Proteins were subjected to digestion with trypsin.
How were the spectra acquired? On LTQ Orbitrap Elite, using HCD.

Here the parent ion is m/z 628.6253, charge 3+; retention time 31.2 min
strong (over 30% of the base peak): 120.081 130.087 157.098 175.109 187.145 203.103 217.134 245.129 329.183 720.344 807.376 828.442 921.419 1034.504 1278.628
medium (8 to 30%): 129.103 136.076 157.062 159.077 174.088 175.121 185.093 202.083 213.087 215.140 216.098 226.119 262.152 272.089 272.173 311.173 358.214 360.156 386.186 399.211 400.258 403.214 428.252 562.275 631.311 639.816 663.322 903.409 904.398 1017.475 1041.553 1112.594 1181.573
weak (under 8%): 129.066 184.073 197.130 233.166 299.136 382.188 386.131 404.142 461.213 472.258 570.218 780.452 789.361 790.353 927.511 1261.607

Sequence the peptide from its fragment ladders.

Converting the precursor at m/z 628.6253 (3+) to neutral mass gives 1882.854 Da.

y series, read from the C-terminus, starting from water plus a proton (19.018):
y1 175.121: +156.103 = R
y2 262.152: +87.031 = S
y3 399.211: +137.059 = H
y4 562.275: +163.064 = Y
y5 663.322: +101.047 = T
y6 720.344: +57.022 = G
y7 807.376: +87.032 = S
y8 921.419: +114.043 = N
y9 1034.504: +113.085 = L/I
y10 1181.573: +147.069 = F
y11 1278.628: +97.055 = P
Subtract the last y ion from the whole peptide (MH+): 605.23 = an open gap

Reading, N- to C-terminus: [605.23 Da]PFLNSGTYHSR (unresolved stretches are given as masses). Any L could be I.

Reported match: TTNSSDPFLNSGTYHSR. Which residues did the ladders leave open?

605.23 Da is TTNSSD, whose residues add up to 605.229.
Whole peptide: calculated 1882.845 Da, measured 1882.854.

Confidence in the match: very strong
Peak identities:
* 175.121 = y1+
* 262.152 = y2+
* 399.211 = y3+
* 562.275 = y4+
* 663.322 = y5+
* 720.344 = y6+
* 807.376 = y7+
* 921.419 = y8+
* 461.213 = y8++
* 1034.504 = y9+
* 1181.573 = y10+
* 1278.628 = y11+
* 639.816 = y11++
* 203.103 = b2+
* 382.188 = y3-NH3+
* 789.361 = y7-H2O+
* 790.353 = y7-NH3+
* 903.409 = y8-H2O+
* 904.398 = y8-NH3+
* 1017.475 = y9-NH3+
* 1261.607 = y11-NH3+
* 185.093 = b2-H2O+
* 299.136 = b3-H2O+
* 175.109 = a2+
* 159.077 = int GT
* 174.088 = int NS-CO
* 184.073 = int NS-H2O
* 202.083 = int NS
* 213.087 = int DP
* 216.098 = int TN
* 217.134 = int PF-CO
* 245.129 = int PF
* 358.214 = int PFL
* 360.156 = int DPF
* 404.142 = int NSSD
* 472.258 = int PFLN
* 120.081 = Imm-F
* 136.076 = Imm-Y